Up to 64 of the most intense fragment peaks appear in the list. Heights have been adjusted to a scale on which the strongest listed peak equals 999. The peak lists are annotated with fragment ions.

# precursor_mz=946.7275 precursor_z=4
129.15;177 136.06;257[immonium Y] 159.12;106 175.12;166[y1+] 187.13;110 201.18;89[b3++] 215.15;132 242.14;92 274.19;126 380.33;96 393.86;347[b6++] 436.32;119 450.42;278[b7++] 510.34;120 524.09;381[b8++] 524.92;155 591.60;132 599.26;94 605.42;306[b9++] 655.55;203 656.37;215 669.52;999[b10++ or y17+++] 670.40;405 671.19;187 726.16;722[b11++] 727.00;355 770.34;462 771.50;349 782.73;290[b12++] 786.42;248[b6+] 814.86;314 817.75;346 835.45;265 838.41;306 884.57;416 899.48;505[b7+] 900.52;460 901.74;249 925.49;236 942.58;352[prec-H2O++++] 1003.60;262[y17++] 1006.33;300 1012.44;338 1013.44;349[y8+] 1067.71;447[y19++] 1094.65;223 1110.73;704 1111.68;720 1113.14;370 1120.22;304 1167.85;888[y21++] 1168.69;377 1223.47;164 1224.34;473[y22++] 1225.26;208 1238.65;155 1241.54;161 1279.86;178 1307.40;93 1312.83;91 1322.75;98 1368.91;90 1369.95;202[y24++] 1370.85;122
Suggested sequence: DERTFHIFYQLLSGAGEHLKSDLLLEGFN[Deamidated]NYR
Probability: 0.40
Other candidates: DERTFHIFYQLLSGAGEHLKSDLLLEGFNN[Deamidated]YR (0.30); DERTFHIFYQLLSGAGEHLKSDLLLEGFNNYR via the M+1 peak (0.05)

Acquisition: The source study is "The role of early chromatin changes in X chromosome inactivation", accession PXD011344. The sample derives from Mus musculus. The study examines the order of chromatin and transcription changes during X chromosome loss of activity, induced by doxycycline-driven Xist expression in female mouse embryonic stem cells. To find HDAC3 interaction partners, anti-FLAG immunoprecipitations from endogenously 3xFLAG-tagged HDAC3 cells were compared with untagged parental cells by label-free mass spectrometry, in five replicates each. Recorded for this sample: strain: TX1072 female embryonic stem cell line or derived clone; material: embryonic stem cell nuclear extract; extract: anti-FLAG immunoprecipitation, on-bead digest. Proteins were subjected to digestion with trypsin. Precursors were fragmented using HCD; instrument: Orbitrap Fusion. Fragment m/z values are accurate only to about 0.5.